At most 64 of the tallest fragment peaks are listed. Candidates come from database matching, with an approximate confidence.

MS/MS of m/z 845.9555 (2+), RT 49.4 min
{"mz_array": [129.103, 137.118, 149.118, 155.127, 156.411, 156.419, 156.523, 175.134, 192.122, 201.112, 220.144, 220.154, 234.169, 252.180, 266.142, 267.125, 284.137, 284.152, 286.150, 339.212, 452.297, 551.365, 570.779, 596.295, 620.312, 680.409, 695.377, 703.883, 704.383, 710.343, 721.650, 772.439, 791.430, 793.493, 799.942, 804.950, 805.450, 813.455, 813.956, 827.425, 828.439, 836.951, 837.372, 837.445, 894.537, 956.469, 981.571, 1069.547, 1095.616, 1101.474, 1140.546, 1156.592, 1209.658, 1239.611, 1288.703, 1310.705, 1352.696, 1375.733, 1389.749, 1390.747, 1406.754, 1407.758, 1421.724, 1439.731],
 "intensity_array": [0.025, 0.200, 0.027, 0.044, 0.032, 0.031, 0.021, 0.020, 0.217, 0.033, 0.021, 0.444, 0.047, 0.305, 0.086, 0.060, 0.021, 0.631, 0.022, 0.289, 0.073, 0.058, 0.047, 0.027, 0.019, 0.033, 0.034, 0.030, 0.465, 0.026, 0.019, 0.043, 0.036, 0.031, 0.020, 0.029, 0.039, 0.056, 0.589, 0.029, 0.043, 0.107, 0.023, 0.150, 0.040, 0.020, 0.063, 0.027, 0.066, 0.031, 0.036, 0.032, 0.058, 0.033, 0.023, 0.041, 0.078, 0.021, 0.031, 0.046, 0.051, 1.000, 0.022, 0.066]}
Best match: M(+15.99)K(+8.01)PTNNSTLEVISPK(+8.01)
Posterior probability: 99%
Formula: C59[13C]12H123N15[15N]4O25S
Share of listed intensity explained: 85%
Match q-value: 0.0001
Source protein: Inositol-3-phosphate synthase (Inos, O97477)
Neutral mass: 1689.896 Da
Assigned peaks: 137.118 -> y1-H2O+, 155.127 -> y1+, 220.154 -> b2-CH4SO+, 234.169 -> y2-H2O+, 252.180 -> y2+, 266.142 -> b2-H2O+, 267.125 -> b2-NH3+, 284.152 -> b2+, 339.212 -> y3+, 452.297 -> y4+, 551.365 -> y5+, 570.779 -> b10++, 596.295 -> b5+, 620.312 -> b11++, 680.409 -> y6+, 695.377 -> y13-H2O++, 704.383 -> y13++, 710.343 -> b6+, 772.439 -> y14++, 793.493 -> y7+, 813.956 -> precursor-CH4SO++, 836.951 -> precursor-H2O++, 837.445 -> precursor-NH3++, 894.537 -> y8+, 981.571 -> y9+, 1095.616 -> y10+, 1140.546 -> b10+, 1209.658 -> y11+, 1239.611 -> b11+, 1288.703 -> b12-CH4SO+, 1310.705 -> y12+, 1352.696 -> b12+, 1375.733 -> b13-CH4SO+, 1389.749 -> y13-H2O+, 1390.747 -> y13-H2O+ isotope, 1407.758 -> y13+, 1421.724 -> b13-H2O+, 1439.731 -> b13+

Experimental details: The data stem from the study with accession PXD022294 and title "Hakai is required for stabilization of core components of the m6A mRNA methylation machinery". Sample species: Drosophila melanogaster. Sample conditions: strain: S2R+; material: cells; silac mix: Hakai knockdown (heavy) vs lacZ control knockdown (light), forward. enzyme=trypsin. Fragmentation: HCD; instrument: Q Exactive Plus.